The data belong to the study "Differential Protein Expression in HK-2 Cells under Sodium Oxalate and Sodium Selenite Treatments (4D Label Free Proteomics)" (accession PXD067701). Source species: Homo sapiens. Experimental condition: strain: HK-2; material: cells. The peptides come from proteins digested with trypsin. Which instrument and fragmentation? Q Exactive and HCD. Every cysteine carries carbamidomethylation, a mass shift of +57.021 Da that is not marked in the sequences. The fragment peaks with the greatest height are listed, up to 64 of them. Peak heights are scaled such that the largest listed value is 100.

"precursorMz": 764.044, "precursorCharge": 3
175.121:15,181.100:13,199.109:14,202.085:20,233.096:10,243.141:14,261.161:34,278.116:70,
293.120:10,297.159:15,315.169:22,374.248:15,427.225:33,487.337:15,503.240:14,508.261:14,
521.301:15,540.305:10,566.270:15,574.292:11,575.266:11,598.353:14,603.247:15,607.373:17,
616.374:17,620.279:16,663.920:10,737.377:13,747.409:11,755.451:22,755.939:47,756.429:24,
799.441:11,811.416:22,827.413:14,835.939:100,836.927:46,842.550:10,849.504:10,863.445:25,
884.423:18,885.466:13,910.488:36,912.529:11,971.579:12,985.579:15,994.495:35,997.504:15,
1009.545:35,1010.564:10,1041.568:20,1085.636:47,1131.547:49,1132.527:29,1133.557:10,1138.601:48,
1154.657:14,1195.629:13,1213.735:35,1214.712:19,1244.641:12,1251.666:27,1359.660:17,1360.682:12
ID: GGYENVPTIDIHMNQIGFER - firm, 99%
Source protein: Procollagen-lysine,2-oxoglutarate 5-dioxygenase 1 (PLOD1, Q02809) | Species: Homo sapiens | Specificity: one end was not made by the enzyme | Order not fixed by the main ion series: G1-Y3, E4-N5, P7-I9, N14-I16, G17-E19
Fragment matches: y1 175.121 | b3 278.116 | PTID internal 427.225 | y4 508.261 | PTIDI internal 540.305 | y9^2 566.270 | b6-NH3 603.247 | b6 620.279 | y14-NH3^2 827.413 | y14^2 835.939 | y7 863.445 | y15^2 885.466 | y8 994.495 | y9 1131.547 | y10 1244.641 | y11 1359.660